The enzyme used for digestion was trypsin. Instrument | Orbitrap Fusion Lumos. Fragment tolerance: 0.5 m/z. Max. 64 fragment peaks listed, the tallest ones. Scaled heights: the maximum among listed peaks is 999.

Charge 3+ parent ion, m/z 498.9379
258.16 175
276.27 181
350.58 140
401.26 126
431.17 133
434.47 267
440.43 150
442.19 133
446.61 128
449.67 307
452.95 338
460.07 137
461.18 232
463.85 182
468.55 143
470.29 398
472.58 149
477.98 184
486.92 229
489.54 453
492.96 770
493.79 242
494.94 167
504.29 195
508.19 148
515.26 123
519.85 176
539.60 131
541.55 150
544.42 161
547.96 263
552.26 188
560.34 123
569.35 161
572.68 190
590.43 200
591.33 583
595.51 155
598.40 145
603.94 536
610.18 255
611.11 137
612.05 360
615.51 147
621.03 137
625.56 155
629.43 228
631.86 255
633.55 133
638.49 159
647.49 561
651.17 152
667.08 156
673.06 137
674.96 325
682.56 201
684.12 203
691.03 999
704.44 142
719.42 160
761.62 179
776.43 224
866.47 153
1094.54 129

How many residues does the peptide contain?
It contains 13 residues.

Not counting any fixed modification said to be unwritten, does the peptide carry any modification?
Negative.

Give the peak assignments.
276.27 (y2); 504.29 (y4); 591.33 (y5); 719.42 (y6); 866.47 (y7); 1094.54 (y9); 547.96 (y9²⁺); 612.05 (y10²⁺); 704.44 (y12²⁺); 470.29 (y12³⁺); 401.26 (b4); 629.43 (b6); 776.43 (b7); 452.95 (b8²⁺); 674.96 (b12²⁺); 258.16 (y2-H2O); 492.96 (prec-H2O³⁺)

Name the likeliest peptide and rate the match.
1) SGKKPMFKSVEEK - 99%

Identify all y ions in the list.
y2, y4, y5, y6, y7, y9, y10 and y12.